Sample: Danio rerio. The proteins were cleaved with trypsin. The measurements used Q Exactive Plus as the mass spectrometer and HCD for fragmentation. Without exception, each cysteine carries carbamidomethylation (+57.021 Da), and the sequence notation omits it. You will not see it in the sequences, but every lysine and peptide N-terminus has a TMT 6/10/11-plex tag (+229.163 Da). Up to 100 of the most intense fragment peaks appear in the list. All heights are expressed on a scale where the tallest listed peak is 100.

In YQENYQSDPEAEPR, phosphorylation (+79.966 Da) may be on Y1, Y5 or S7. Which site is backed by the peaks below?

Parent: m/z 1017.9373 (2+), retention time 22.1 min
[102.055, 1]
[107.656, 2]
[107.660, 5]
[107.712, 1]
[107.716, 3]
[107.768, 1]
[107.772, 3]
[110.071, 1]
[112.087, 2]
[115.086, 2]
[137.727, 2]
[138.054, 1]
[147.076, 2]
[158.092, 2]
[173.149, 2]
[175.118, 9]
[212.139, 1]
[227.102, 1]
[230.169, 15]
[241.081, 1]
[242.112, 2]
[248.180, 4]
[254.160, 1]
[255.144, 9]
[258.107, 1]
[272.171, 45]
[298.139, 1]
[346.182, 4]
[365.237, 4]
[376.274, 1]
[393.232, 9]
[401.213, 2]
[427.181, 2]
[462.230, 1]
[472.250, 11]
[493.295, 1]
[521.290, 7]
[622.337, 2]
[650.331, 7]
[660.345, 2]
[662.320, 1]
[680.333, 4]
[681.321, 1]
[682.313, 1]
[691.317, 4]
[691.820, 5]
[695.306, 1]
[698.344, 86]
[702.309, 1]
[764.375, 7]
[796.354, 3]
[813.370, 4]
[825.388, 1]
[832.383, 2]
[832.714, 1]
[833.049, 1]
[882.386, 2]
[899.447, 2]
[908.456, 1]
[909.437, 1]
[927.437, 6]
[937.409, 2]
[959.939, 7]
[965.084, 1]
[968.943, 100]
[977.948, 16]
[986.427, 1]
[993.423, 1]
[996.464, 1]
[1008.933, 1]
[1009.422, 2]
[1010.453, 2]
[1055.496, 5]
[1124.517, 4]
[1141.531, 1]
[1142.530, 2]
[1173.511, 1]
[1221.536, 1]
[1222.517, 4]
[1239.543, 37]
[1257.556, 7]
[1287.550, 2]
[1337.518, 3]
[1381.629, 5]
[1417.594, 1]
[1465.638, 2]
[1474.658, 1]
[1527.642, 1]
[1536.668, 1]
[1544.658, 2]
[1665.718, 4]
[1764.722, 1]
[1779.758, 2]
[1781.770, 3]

Take b5 at 927.437 and b6 at 1055.496: this evidence fits S7 and not Y5. The signal assigned to b1 at 393.232, b2 at 521.290 and b3 at 650.331 is compatible with S7 and not with Y1. Modified at S7: YQENYQS[Phospho]DPEAEPR.

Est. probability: 99%
Ions assigned: 102.06 imm. E, 112.09 imm. R-NH3, 158.09 y1-NH3, 175.12 y1, 227.10 internal PE, 230.17 tag ion, 254.16 y2-H2O, 255.14 y2-NH3, 258.11 internal QE, 272.17 y2, 298.14 internal PEA, 365.24 a1, 393.23 b1, 401.21 y3, 427.18 internal PEAE, 472.25 y4, 493.30 a2, 521.29 b2, 622.34 a3, 650.33 b3, 680.33 y6-H2O, 681.32 y6-NH3, 698.34 y6, 764.38 b4, 813.37 y7, 882.39 y8-H3PO4, 899.45 a5, 927.44 b5, 968.94 parent-H3PO4++, 1008.93 parent-H2O++, 1009.42 parent-NH3++, 1010.45 y9-H3PO4, 1055.50 b6, 1124.52 b7-H3PO4, 1173.51 y10-H3PO4, 1239.54 b8-H3PO4, 1287.55 y11-H3PO4, 1337.52 b8, 1465.64 b10-H3PO4, 1536.67 b11-H3PO4, 1544.66 y13-H3PO4, 1665.72 b12-H3PO4